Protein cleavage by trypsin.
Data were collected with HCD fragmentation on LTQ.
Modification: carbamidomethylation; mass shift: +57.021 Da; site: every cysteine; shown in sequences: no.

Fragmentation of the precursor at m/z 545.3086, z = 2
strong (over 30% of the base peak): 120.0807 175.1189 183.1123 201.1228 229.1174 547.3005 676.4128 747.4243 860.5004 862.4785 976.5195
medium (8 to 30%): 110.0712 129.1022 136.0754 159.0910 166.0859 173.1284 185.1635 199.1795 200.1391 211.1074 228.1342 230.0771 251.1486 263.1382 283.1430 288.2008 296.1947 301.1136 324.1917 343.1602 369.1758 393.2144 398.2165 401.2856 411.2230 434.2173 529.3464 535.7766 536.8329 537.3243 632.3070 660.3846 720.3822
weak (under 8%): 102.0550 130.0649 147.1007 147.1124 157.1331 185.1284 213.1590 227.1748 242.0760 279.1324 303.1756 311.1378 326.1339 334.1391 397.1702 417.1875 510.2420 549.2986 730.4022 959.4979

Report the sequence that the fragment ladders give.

In neutral form, the 2+ precursor at m/z 545.3086 has a mass of 1088.603 Da.

y ladder, read from the C-terminal end, beginning with water plus a proton (19.018):
y1 175.1189: +156.1011 = R
y2 288.2008: +113.0819 = L/I
y3 401.2856: +113.0848 = L/I
y4 529.3464: +128.0608 = Q
y5 676.4128: +147.0664 = F
y? 862.4785: +186.0657 = perhaps W, or A + D, or E + G (order unknown)
y? 976.5195: +114.0410 = N
What remains between the final y ion and the whole peptide (MH+)? 113.09 = L/I

Stepping through the b ions from the N-terminus, beginning from a proton (1.007):
b2 228.1342: +227.1269 = perhaps A + R, or L/I + N, or Q + V (order unknown)
b3 343.1602: +115.0260 = D

Between the cleavages of b 343.1602 and y 676.4128, by the precursor mass: 71.04 = A

The matched peptide is INDAFQLLR, calculated mass 1088.598 Da. The ladders do not distinguish L from I.

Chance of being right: 0.99
Fragment matches: imm(F) at 120.0807, y1 at 175.1189, a2 at 200.1391, b2-NH3 at 211.1074, b2 at 228.1342, y2 at 288.2008, internal NDA at 301.1136, b3-NH3 at 326.1339, internal DAF at 334.1391, b3 at 343.1602, b4-NH3 at 397.1702, y3 at 401.2856, y4 at 529.3464, y5 at 676.4128, y7 at 862.4785, y8-NH3 at 959.4979, y8 at 976.5195